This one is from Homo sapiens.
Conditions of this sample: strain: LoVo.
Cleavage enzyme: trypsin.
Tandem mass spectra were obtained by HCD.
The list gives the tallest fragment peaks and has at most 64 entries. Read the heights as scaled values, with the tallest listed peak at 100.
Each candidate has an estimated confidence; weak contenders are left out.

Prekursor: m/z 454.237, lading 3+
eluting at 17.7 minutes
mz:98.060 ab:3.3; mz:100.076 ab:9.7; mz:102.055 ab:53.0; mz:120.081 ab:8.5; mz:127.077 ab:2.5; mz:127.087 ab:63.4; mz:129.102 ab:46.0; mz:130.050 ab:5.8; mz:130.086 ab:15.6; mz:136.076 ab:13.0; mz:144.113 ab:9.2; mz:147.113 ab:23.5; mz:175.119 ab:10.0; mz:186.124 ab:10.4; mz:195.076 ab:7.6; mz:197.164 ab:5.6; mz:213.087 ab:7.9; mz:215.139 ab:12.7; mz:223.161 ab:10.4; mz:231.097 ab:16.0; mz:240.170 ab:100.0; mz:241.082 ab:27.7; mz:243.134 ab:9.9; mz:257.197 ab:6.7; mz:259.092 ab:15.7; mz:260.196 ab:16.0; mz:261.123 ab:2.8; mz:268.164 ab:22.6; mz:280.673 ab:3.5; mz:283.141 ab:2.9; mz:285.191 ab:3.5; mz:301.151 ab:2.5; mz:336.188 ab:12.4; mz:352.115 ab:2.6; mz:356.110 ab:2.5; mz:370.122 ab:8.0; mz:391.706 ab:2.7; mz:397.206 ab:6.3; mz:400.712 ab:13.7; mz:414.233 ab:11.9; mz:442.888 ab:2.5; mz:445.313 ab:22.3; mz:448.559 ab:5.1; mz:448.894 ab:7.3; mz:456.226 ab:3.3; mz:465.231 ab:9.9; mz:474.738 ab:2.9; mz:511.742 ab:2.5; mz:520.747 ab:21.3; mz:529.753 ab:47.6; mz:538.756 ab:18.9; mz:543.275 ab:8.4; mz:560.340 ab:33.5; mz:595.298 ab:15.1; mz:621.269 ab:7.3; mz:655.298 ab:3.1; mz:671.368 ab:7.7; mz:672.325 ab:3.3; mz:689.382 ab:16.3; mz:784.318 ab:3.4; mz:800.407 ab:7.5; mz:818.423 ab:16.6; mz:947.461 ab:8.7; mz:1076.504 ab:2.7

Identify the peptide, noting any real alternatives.
[+43.0058]-KLEEEEDGKLK, probability 99%

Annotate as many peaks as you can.
147.11 (y1) | 260.20 (y2) | 445.31 (y4) | 223.16 (y4++) | 560.34 (y5) | 280.67 (y5++) | 689.38 (y6) | 818.42 (y7) | 947.46 (y8) | 1076.50 (y9) | 538.76 (y9++) | 595.30 (y10++) | 285.19 (b2) | 414.23 (b3) | 543.28 (b4) | 672.33 (b5) | 129.10 (y1-H2O) | 130.09 (y1-NH3) | 671.37 (y6-H2O) | 336.19 (y6-H2O++) | 800.41 (y7-H2O) | 400.71 (y7-H2O++) | 465.23 (y8-H2O++) | 529.75 (y9-H2O++) | 268.16 (b2-NH3) | 397.21 (b3-NH3) | 655.30 (b5-NH3) | 144.11 (a1) | 257.20 (a2) | 448.56 (p-NH3+++) | 186.12 (int(GK)) | 215.14 (int(LE-CO)) | 231.10 (int(EE-CO)) | 241.08 (int(EE-H2O)) | 243.13 (int(LE)) | 259.09 (int(EE)) | 301.15 (int(DGK)) | 102.06 (imm E) | 448.89 (p-NH3+++ M+1)

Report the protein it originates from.
DNA topoisomerase 1 (TOP1, P11387), residues 164 to 174.